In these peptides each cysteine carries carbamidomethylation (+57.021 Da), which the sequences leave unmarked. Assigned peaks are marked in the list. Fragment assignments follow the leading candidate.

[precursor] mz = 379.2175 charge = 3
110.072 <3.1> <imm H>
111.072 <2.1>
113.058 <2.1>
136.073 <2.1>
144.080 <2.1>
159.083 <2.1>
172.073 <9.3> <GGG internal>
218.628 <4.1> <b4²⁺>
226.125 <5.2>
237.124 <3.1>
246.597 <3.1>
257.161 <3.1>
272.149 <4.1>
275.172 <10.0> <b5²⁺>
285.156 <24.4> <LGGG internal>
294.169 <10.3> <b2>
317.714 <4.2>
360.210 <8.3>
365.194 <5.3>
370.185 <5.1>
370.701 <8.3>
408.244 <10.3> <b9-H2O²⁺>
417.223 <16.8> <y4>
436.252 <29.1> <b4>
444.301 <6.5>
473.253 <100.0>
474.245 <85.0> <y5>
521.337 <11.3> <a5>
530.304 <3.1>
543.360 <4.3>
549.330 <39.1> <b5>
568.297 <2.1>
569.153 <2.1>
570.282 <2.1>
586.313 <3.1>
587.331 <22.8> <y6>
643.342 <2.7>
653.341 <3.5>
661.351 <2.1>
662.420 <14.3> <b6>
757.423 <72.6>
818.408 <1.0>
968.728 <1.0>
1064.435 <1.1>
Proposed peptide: RHAALLGGGQR
Assignment confidence: 99%
PTMs: none
Intensity explained: 52%
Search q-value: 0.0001

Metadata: Proteolysis was carried out with trypsin.